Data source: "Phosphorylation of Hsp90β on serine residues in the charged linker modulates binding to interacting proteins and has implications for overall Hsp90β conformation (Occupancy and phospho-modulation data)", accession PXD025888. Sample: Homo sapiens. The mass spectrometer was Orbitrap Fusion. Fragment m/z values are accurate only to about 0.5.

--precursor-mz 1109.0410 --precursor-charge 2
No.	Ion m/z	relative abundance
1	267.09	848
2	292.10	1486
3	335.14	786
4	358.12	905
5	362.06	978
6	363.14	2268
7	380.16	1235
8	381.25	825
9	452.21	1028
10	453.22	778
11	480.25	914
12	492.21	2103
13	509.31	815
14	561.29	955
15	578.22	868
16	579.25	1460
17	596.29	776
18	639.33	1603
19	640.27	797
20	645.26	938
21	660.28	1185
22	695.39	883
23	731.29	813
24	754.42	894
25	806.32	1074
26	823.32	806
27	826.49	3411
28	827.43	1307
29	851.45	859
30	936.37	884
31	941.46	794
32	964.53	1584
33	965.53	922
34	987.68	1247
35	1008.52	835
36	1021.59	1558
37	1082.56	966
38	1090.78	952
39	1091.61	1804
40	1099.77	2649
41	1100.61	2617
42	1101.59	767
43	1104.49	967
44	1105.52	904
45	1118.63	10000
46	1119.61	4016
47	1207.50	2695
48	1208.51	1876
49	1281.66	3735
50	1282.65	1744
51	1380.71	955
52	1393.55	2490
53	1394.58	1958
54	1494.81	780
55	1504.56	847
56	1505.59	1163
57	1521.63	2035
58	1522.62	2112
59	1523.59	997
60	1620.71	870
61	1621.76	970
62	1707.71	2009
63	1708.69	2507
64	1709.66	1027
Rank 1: YQMGDQNVYPGPIDNSGLLK[Label:13C(6)15N(2)]
Match confidence: almost certain, 99%
Other contenders: none close
Elemental formula: C91[13C]6H149N23[15N]2O32S | Backbone bonds with an ion: 11 of 19 | Species: Homo sapiens | Stretches of unproven order: Y1-Q2, M3-G4, D5-Q6, P12-I13, N15-G17, L18-K20
Matched peaks:
381.25: y3
639.33: y6
754.42: y7
964.53: y9
1021.59: y10
1118.63: y11
1281.66: y12
1380.71: y13
1494.81: y14
292.10: b2
480.25: b4
936.37: b8
578.22: b5-17
452.21: a4
640.27: y6 13C
965.53: y9 13C
1119.61: y11 13C
1282.65: y12 13C